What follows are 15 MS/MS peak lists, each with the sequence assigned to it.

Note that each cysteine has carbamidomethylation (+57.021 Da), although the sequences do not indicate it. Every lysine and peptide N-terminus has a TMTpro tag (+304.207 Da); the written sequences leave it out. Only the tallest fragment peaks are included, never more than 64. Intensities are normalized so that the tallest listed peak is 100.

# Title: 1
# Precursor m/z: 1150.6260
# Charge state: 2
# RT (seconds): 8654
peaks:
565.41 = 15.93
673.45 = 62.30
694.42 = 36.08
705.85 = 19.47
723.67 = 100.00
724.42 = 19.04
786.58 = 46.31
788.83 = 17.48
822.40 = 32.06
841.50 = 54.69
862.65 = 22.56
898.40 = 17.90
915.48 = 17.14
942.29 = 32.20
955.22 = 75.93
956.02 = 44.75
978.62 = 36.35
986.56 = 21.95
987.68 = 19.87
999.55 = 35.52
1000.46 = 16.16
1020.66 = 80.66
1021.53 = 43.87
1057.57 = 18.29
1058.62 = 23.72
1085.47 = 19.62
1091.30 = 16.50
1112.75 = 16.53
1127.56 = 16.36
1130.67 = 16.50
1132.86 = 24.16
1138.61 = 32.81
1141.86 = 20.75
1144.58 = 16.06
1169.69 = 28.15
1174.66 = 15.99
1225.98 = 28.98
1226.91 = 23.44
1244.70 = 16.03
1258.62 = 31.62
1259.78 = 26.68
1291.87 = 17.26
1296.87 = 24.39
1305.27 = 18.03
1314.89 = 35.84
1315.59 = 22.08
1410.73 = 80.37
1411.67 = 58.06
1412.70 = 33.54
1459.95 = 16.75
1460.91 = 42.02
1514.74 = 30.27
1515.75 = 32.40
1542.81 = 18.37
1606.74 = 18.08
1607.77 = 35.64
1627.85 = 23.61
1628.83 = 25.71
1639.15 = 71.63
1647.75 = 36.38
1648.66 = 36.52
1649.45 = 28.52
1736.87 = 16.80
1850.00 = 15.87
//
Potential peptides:
* FLEFTTLSAAELPGSSAVR, 99%
Matched peaks: 673.45 y7, 841.50 b4, 786.58 y8, 694.42 b3, 1314.89 b9, 1138.61 b7-H2O, 1515.75 b11 iso1, 1514.74 b11, 1628.83 b12 iso1, 1296.87 b9-H2O, 1627.85 b12, 986.56 y10, 1141.86 p-H2O++, 1057.57 y11, 1606.74 y16, 915.48 y9, 1459.95 y15, 1127.56 y12-NH3, 1144.58 y12, 565.41 b2

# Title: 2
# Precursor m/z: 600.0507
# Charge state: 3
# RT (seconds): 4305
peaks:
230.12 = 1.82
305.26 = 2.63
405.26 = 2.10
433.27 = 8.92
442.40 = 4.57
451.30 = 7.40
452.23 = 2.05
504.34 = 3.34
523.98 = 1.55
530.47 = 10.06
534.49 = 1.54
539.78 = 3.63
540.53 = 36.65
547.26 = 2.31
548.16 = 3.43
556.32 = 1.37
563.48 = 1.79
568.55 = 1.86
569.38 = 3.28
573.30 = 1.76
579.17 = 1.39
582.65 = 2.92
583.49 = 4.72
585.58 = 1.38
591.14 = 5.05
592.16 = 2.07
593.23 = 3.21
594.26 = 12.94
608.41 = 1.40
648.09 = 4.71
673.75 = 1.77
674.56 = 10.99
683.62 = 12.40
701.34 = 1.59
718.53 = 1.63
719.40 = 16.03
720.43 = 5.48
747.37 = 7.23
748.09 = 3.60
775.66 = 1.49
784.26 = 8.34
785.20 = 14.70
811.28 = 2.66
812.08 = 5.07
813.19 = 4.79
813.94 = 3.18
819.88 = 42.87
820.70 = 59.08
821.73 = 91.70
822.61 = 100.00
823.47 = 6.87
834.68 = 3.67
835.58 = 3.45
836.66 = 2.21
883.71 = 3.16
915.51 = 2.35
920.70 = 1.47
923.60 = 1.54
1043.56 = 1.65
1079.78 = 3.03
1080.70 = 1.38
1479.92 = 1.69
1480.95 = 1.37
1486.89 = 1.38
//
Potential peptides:
* QASQPVKK, 99%
Matched peaks: 540.53 y4++, 719.40 b4, 594.26 p-H2O+++, 683.62 y7++, 674.56 b7++ or y7-H2O++, 433.27 b1, 451.30 y1, 720.43 b4 iso1, 591.14 b3, 648.09 y6++, 442.40 y2++, 504.34 b2, 883.71 y2, 1079.78 y4, 915.51 b6, 405.26 a1, 592.16 b3 iso1, 452.23 y1 iso1, 1080.70 y4 iso1

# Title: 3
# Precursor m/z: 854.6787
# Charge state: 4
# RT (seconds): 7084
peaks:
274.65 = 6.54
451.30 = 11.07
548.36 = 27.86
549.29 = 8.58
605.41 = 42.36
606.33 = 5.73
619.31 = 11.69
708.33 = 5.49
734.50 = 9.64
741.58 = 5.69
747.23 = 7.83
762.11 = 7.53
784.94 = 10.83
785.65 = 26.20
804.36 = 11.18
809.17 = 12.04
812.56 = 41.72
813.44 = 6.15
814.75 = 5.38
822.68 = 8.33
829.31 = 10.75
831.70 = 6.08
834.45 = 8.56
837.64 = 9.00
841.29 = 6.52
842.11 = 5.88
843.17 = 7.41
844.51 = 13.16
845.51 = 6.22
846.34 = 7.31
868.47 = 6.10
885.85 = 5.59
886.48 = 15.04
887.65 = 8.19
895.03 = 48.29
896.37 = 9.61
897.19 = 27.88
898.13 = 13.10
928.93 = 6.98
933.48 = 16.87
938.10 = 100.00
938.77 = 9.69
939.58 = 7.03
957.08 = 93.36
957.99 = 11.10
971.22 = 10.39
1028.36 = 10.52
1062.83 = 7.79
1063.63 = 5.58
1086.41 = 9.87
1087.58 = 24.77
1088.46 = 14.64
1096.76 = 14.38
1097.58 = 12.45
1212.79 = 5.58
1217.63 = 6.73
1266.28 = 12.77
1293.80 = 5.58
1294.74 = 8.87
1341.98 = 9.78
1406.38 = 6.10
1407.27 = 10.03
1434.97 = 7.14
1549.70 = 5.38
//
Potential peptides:
* GQEPLGPGALHFDLRDDDDAEEEGPK, 99%
Matched peaks: 938.10 b23+++ or b15-H2O++, 957.08 b24+++, 895.03 b22+++, 605.41 y3, 812.56 b13++, 897.19 y13++, 548.36 y2, 1087.58 y16-H2O++, 933.48 y23+++, 886.48 b6, 1096.76 y16++, 619.31 b3, 451.30 y1, 829.31 b5, 1028.36 y15++, 734.50 y4, 549.29 y2 iso1, 887.65 b6 iso1, 274.65 y2++, 868.47 b6-H2O, 1406.38 b23++, 606.33 y3 iso1, 1212.79 b20++

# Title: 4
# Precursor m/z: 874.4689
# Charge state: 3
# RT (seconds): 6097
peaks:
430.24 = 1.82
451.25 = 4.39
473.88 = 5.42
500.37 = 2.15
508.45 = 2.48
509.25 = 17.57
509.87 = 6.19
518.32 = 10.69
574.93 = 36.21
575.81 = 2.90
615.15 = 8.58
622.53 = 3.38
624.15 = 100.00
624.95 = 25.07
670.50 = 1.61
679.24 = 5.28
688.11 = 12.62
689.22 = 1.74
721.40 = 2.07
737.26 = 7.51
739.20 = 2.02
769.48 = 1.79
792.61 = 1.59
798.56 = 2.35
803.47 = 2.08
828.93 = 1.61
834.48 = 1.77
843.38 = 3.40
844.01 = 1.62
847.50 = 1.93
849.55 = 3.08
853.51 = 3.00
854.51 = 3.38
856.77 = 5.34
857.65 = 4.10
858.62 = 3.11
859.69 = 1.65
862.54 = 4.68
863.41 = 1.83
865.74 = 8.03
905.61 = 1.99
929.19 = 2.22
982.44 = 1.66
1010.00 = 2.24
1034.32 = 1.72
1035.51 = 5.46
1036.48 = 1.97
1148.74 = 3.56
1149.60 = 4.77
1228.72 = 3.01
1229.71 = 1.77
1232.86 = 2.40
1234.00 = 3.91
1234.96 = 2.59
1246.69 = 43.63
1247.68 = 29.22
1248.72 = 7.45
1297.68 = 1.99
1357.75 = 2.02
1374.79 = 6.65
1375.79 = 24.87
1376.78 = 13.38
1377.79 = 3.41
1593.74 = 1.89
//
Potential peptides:
* TESPSASALVQPPANTEEGK, 90%
Matched peaks: 624.15 b10++ or y9++, 1246.69 y9, 574.93 b9++, 1375.79 b11, 509.25 b8-H2O++, 1376.78 b11 iso1, 688.11 y10++, 518.32 b8++ or b2-NH3, 615.15 b10-H2O++ or y9-H2O++, 1374.79 y10, 1149.60 y8, 451.25 y1, 1148.74 b9, 1228.72 y9-H2O, 508.45 y2

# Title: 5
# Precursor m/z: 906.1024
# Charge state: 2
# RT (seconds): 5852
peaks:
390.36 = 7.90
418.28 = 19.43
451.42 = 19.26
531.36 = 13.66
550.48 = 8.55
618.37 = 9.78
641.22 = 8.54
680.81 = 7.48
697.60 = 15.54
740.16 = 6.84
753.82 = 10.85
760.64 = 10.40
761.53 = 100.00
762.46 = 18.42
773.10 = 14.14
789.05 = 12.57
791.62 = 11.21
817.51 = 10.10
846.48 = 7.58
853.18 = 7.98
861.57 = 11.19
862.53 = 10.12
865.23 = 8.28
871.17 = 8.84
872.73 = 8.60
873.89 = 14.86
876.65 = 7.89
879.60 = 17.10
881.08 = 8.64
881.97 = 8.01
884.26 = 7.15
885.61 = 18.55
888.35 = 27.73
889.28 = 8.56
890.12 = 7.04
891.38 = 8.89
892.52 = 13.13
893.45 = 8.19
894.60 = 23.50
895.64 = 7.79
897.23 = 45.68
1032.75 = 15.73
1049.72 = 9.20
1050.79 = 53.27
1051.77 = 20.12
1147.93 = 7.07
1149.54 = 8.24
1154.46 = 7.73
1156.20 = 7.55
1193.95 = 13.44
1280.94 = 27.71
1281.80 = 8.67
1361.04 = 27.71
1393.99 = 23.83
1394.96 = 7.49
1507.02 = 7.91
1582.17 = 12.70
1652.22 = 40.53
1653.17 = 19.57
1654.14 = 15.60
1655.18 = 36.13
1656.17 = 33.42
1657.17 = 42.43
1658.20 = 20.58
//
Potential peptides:
* LLSKPNVK, 99%
Matched peaks: 761.53 y4, 1050.79 b4, 897.23 p-H2O++, 1280.94 y6, 1361.04 b7, 1393.99 y7, 1051.77 b4 iso1, 418.28 b1, 451.42 y1, 762.46 y4 iso1, 1032.75 b4-H2O, 697.60 y7++, 531.36 b2, 1193.95 y5, 618.37 b3, 1281.80 y6 iso1, 550.48 y2, 641.22 y6++, 390.36 a1, 1394.96 y7 iso1, 1147.93 b5

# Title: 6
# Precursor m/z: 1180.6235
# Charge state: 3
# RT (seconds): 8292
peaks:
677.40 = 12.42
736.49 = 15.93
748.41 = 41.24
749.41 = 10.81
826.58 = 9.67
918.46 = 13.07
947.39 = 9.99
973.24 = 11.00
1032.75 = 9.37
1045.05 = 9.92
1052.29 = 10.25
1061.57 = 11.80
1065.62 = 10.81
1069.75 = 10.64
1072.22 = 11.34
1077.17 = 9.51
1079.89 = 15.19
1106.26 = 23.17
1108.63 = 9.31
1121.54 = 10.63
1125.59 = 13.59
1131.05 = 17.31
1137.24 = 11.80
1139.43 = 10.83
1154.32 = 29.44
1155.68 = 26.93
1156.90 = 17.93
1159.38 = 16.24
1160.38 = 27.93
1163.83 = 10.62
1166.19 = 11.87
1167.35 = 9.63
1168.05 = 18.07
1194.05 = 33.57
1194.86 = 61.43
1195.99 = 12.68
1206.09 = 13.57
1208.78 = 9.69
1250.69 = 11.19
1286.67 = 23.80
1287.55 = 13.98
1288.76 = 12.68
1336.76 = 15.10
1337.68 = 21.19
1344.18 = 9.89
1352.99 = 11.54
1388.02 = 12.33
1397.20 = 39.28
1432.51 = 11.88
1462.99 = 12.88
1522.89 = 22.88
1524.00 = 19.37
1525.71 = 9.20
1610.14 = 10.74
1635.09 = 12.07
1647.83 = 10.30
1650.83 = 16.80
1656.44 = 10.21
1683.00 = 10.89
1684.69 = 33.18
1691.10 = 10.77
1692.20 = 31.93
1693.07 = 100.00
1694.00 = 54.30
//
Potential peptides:
* GEGEAPQSLLTMEEIQSVEETQIKER, 90%
Matched peaks: 748.41 b5, 1397.20 y21++, 1286.67 b10, 1522.89 y10, 1524.00 y10 iso1, 1650.83 y11, 736.49 y3, 1336.76 y8, 1287.55 b10 iso1, 677.40 b4, 1432.51 y22++, 749.41 b5 iso1, 1647.83 b13, 1077.17 y15++

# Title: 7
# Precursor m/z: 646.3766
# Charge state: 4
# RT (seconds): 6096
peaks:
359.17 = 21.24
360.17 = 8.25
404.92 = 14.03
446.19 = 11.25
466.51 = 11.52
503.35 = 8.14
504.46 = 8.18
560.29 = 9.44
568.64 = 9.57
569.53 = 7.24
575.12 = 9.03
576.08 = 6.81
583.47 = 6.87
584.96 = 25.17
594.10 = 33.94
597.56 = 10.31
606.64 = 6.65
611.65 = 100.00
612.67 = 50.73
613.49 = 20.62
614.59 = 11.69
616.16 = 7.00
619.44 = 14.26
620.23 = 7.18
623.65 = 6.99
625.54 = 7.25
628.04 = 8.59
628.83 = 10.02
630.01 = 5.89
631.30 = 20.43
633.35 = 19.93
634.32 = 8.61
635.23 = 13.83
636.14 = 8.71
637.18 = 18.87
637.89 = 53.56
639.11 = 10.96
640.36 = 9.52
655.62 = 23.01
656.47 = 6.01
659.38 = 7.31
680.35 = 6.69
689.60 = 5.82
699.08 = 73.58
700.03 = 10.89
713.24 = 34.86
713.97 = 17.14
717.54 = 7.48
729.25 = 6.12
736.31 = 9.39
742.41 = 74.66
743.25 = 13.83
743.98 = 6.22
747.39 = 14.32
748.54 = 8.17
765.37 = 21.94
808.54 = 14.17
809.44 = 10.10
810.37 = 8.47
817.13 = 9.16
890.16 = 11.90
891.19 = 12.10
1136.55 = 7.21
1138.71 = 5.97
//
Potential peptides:
* KAPPPPISPTQLSDVSSPR, 90%
Matched peaks: 742.41 y14++, 699.08 b8++, 594.10 y11++, 655.62 b7++, 359.17 y3, 637.18 y12++, 747.39 y7, 808.54 b2, 404.92 b2++, 446.19 y4, 748.54 y7 iso1, 729.25 y7-H2O

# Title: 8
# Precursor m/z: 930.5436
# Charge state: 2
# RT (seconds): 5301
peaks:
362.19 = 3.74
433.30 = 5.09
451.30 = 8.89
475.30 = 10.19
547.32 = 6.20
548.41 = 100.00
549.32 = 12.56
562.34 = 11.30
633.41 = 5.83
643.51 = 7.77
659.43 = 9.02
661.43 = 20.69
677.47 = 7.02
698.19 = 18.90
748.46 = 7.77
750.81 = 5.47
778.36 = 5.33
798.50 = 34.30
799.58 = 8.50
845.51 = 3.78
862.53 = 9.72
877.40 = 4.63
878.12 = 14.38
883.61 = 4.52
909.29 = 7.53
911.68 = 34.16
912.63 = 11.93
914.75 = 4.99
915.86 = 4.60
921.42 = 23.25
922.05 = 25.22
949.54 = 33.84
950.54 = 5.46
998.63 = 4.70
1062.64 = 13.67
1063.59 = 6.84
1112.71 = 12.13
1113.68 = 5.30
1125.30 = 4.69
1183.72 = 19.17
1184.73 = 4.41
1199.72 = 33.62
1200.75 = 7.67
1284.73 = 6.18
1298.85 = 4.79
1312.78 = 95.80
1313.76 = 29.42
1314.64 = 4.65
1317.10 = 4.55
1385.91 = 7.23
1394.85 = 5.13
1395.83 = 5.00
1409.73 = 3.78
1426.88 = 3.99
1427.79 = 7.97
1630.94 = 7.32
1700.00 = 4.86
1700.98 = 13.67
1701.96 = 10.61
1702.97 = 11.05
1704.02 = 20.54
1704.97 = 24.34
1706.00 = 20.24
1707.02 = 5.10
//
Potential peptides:
* GISVHISNAEPK, 99%
Matched peaks: 548.41 y2, 1312.78 b10, 798.50 b5, 911.68 b6, 949.54 y6, 1199.72 y8, 1313.76 b10 iso1, 921.42 p-H2O++, 661.43 b4, 1183.72 b9, 1062.64 y7, 549.32 y2 iso1, 1112.71 b8, 912.63 b6 iso1, 562.34 b3, 475.30 b2 or y6++, 862.53 y5, 659.43 y3-H2O, 451.30 y1, 799.58 b5 iso1, 643.51 b4-H2O, 748.46 y4, 1200.75 y8 iso1, 1385.91 y10, 677.47 y3, 1063.59 y7 iso1, 1284.73 a10, 633.41 a4, 950.54 y6 iso1, 1113.68 b8 iso1, 433.30 y1-H2O, 1298.85 y9, 998.63 b7, 883.61 a6, 1184.73 b9 iso1, 1409.73 b11, 845.51 y5-NH3, 362.19 b1

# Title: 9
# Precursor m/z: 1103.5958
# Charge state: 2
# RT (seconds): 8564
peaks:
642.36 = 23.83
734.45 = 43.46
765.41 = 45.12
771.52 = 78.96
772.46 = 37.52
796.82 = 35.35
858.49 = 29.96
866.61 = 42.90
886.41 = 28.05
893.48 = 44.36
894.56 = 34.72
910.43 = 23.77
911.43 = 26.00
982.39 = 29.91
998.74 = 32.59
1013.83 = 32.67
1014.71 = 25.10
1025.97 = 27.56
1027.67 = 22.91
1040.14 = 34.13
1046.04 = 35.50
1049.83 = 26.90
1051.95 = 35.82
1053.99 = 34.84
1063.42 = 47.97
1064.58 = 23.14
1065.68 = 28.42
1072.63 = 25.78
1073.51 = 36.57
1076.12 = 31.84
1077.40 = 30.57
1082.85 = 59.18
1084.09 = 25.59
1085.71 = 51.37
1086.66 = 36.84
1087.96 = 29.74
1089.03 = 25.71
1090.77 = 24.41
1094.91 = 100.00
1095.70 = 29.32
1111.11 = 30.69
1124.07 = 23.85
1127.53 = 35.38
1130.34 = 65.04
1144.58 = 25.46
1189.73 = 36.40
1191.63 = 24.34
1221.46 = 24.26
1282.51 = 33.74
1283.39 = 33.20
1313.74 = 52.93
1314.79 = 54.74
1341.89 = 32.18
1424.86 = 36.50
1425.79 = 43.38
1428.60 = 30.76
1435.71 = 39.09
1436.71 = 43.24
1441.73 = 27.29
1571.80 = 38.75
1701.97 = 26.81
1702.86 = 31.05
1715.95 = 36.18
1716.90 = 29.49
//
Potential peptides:
* SLMEQGIQEDEQLLLR, 99%
Matched peaks: 1094.91 p-H2O++, 771.52 y6, 1314.79 y11 iso1, 1313.74 y11, 765.41 b4, 893.48 b5, 1436.71 b10 iso1, 1435.71 b10, 772.46 y6 iso1, 1702.86 y14 iso1, 886.41 y7, 1441.73 y12, 1701.97 y14, 1191.63 b8, 642.36 y5

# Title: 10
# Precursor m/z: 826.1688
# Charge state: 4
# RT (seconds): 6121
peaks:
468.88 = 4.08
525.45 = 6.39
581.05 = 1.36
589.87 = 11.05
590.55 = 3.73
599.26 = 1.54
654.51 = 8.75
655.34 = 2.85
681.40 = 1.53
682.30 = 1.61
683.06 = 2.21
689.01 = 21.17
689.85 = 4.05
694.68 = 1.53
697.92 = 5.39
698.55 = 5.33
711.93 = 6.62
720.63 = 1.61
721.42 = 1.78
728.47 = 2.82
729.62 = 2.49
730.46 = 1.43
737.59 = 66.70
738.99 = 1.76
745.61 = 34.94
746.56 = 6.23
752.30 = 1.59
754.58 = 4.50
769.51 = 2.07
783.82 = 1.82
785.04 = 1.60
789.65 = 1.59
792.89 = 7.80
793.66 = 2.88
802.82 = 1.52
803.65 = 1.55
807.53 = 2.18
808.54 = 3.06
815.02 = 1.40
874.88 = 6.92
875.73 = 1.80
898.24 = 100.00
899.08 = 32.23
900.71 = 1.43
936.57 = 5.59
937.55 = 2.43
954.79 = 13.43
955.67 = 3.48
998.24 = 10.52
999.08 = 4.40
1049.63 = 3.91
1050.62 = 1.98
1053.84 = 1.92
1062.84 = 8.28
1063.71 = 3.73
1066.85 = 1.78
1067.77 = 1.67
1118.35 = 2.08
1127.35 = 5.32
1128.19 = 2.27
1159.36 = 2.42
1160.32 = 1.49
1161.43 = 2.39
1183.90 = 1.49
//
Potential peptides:
* NTSSLELEESLPEQPETGRQEEELPR, 90%
Matched peaks: 898.24 y15++, 689.01 b10-H2O++, 954.79 y16++, 589.87 b8++, 998.24 y17++, 654.51 b9++, 1062.84 y18++, 936.57 b6, 1049.63 b7, 937.55 b6 iso1, 807.53 b5, 1050.62 b7 iso1

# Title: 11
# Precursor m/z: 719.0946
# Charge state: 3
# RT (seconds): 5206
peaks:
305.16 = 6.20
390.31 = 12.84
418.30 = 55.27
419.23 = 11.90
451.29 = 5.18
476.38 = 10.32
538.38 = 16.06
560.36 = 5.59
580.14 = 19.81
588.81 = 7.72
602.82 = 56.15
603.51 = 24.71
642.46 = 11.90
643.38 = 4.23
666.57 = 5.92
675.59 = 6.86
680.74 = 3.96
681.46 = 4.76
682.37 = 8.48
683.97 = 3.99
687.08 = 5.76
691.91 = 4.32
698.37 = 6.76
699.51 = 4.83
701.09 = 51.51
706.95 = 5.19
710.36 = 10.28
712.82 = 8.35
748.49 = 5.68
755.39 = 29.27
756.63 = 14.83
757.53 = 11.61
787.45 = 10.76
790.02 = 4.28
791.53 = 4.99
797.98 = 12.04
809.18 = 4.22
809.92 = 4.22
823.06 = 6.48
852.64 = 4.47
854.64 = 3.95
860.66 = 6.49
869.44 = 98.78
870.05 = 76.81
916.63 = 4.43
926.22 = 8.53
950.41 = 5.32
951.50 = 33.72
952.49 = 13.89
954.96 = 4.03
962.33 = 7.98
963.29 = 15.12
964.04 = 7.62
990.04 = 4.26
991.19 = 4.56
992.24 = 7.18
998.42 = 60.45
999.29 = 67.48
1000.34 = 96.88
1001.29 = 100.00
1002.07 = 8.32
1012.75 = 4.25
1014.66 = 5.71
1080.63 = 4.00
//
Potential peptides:
* LPQKEPVGCSK, 99%
Matched peaks: 869.44 y10++, 602.82 b5++, 418.30 b1, 701.09 b7++, 951.50 y6, 755.39 y4, 580.14 y10+++, 538.38 y2, 952.49 y6 iso1, 390.31 a1, 419.23 b1 iso1, 642.46 b6-H2O++, 476.38 y6++, 698.37 y3, 451.29 y1, 1080.63 y7, 854.64 y5

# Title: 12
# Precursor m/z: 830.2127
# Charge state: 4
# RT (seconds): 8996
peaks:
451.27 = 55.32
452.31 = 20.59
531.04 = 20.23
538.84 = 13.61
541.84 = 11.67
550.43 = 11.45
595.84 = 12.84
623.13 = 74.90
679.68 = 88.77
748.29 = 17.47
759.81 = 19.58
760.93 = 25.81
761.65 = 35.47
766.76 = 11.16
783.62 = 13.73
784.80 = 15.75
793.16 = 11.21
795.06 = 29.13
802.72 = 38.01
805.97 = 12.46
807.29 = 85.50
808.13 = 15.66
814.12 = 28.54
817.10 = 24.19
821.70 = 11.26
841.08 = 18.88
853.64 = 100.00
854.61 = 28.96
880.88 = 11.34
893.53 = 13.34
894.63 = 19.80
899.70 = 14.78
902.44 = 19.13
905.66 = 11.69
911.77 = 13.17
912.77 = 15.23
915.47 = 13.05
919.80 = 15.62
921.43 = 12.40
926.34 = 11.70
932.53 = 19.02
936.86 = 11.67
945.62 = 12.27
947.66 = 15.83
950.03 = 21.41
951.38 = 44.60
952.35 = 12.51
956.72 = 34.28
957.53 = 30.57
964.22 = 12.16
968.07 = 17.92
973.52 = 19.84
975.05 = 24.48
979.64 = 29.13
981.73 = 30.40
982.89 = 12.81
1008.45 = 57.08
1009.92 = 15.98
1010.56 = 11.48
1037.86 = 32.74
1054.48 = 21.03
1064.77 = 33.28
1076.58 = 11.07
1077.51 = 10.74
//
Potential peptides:
* FPQYLQYLYQGPIVLNPWDQVK, 90%
Matched peaks: 853.64 b11++, 807.29 y11++, 1008.45 b14++, 451.27 y1, 1064.77 b15++, 1037.86 y15++, 979.64 y5, 899.70 y13++, 550.43 y2, 1076.58 y6

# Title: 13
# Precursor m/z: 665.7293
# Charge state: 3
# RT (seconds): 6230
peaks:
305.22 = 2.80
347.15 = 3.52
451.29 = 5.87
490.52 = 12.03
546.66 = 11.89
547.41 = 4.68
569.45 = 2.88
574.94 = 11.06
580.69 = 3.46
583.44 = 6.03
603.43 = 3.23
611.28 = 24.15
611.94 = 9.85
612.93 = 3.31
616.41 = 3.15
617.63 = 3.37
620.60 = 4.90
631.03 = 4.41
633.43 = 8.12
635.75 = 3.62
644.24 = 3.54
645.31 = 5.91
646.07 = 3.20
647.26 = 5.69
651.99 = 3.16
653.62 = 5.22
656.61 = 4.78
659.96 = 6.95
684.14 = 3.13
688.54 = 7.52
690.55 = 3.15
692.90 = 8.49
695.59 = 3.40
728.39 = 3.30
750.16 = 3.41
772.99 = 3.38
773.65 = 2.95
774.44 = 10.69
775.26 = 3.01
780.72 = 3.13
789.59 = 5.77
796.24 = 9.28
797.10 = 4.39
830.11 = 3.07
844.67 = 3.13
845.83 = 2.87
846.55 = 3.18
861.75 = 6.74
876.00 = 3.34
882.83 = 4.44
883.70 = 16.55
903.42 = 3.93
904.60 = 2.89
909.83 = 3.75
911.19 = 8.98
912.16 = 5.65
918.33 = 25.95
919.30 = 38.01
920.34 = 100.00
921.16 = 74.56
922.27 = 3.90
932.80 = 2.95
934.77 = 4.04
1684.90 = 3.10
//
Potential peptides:
* LKELEYCK, 90%
Matched peaks: 611.28 y2, 490.52 b3++, 546.66 b4++, 774.44 y3, 692.90 b6++, 451.29 y1, 789.59 y7++, 903.42 y4, 772.99 b7++, 775.26 y3 iso1, 904.60 y4 iso1

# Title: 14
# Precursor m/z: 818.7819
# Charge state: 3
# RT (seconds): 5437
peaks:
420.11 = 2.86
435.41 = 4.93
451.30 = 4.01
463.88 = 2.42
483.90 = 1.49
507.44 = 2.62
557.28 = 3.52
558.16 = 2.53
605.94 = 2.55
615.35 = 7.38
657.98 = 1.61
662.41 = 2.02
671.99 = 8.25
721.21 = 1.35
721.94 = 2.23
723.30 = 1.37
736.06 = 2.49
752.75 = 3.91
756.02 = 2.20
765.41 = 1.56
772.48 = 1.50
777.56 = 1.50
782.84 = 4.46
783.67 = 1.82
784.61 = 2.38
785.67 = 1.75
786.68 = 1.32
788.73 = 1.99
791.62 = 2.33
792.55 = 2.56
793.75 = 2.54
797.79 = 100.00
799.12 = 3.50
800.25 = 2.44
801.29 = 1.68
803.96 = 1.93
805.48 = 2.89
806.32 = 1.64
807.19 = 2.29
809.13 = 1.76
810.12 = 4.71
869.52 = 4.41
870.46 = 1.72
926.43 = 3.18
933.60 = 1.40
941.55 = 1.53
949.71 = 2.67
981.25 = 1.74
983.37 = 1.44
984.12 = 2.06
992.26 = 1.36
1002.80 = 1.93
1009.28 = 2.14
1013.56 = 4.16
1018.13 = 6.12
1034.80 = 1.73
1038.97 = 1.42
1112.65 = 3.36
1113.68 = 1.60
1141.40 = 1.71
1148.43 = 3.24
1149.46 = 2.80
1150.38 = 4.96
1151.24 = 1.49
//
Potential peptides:
* DHPALNYNIVSGPPSHK, 99%
Matched peaks: 671.99 b9++, 615.35 b8++, 1018.13 y16++, 869.52 y5, 1013.56 y7, 451.30 y1, 557.28 b2, 1112.65 y8, 926.43 y6, 949.71 y15++, 870.46 y5 iso1, 1113.68 y8 iso1

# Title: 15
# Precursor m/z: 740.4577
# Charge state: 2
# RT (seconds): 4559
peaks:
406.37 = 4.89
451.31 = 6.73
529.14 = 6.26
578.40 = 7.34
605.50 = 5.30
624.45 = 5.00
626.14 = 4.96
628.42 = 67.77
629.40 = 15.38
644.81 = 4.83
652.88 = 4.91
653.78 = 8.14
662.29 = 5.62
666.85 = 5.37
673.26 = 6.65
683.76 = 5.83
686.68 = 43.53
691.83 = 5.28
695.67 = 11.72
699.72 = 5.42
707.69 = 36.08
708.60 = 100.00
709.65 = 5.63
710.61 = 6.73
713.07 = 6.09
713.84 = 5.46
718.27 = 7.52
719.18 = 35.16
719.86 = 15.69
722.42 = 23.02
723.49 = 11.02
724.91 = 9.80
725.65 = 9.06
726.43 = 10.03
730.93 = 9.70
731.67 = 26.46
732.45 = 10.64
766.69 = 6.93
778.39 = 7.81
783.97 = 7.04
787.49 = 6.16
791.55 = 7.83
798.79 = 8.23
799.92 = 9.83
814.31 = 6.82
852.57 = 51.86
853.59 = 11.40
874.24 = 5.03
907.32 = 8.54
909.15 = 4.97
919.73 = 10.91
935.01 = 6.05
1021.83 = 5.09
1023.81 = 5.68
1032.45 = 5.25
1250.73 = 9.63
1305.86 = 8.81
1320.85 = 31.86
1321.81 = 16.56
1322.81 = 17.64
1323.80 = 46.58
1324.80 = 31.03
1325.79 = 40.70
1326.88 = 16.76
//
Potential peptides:
* KDVSGPLR, 85%
Matched peaks: 628.42 y6, 852.57 b2, 731.67 p-H2O++, 629.40 y6 iso1, 853.59 b2 iso1, 726.43 y7-NH3, 1305.86 b7

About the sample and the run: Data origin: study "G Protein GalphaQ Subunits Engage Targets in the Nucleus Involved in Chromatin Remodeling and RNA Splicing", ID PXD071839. The sample derives from Homo sapiens. Sample details: strain: HEK293A; material: cells; extract: streptavidin pulldown of biotinylated proteins; multiplexed conditions: Galphaq(Q209L)-TurboID, Galphaq(wild type)-TurboID, TurboID-CaaX control. Proteins were digested with trypsin. Fragmentation: CID; instrument: Orbitrap Fusion. Fragment m/z values are accurate only to about 0.5.